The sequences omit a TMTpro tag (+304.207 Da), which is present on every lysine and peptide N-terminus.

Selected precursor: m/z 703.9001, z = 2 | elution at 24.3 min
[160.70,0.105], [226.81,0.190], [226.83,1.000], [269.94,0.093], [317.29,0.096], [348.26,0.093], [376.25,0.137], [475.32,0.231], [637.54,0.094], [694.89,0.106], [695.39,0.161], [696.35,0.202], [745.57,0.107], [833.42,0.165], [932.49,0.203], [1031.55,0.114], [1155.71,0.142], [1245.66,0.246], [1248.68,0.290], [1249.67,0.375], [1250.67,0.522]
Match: AVVHGGGVNHR (prob. 90%)
Precursor error: -0.5 ppm | Matched intensity: 30% | Bonds covered: 4 of 10 | Protein match: Probable nicotinate-nucleotide pyrophosphorylase [carboxylating] (nadC, Q6MJL3) | Position in protein: 141-151 | Protein's organism: Bdellovibrio bacteriovorus | Neutral mass: 1405.786 Da | Residues the ladder does not order: G5-R11
Peak identities: {"696.35": "y7", "833.42": "y8", "932.49": "y9", "1031.55": "y10", "376.25": "b1", "475.32": "b2", "348.26": "a1", "694.89": "precursor-H2O++", "695.39": "precursor-NH3++"}

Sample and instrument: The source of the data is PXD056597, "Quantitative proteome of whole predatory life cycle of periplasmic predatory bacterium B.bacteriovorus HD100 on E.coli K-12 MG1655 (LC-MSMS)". The origin of the sample is Bdellovibrio bacteriovorus HD100. The sample: strain: HD100 and K-12 MG1655; material: cell pellet; genotype: wild type; medium: Ca/HEPES buffer. Digestion enzyme: trypsin. Mass spectrometer used: Orbitrap Fusion Lumos.